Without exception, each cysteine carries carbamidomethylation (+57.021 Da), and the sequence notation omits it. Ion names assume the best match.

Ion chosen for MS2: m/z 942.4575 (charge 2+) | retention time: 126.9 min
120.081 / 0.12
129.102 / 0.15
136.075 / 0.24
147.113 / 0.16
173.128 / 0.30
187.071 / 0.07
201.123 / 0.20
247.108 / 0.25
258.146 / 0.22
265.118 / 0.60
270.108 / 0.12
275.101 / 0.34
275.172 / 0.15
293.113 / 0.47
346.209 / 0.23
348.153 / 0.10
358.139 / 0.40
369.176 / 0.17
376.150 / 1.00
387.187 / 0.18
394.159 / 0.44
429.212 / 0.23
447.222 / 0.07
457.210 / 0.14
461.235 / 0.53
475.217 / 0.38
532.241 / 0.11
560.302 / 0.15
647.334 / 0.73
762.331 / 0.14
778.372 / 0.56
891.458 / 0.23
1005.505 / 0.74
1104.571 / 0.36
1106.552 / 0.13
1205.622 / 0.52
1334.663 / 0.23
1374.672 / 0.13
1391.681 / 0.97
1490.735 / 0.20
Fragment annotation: 147.113 = y(1), 275.172 = y(2), 346.209 = y(3), 461.235 = y(4), 560.302 = y(5), 647.334 = y(6), 778.372 = y(7), 891.458 = y(8), 1005.505 = y(9), 1104.571 = y(10), 1205.622 = y(11), 1334.663 = y(12), 1391.681 = y(13), 1490.735 = y(14), 293.113 = b(2), 394.159 = b(3), 129.102 = y(1)-18, 258.146 = y(2)-17, 1374.672 = y(13)-17, 275.101 = b(2)-18, 376.150 = b(3)-18, 475.217 = b(4)-18, 532.241 = b(5)-18, 762.331 = b(7)-18, 265.118 = a(2), 173.128 = int. TV-28, 187.071 = int. GE, 201.123 = int. TV, 387.187 = int. TVGE, 136.075 = imm Y
Likeliest peptide: EYTVGETVNLMSVDAQK
Posterior probability: 0.99
Modified residues: none; Theoretical neutral mass: 1882.8982 Da; Precursor mass error: +1.2 ppm; Share of listed intensity explained: 86%; Backbone bonds with an ion: 15 of 16; Protein: ATP-binding cassette sub-family C member 2 (ABCC2, Q92887); Residues: 414-430; Organism: Homo sapiens; Measured neutral mass: 1882.900 Da; Stretches of unproven order: E1-Y2

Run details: The origin of the sample is Homo sapiens. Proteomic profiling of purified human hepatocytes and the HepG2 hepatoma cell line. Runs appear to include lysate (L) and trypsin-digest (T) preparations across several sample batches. Conditions of this sample: method: Q Exactive, LC-MS/MS. Cleaved with trypsin. Ion dissociation was performed by HCD.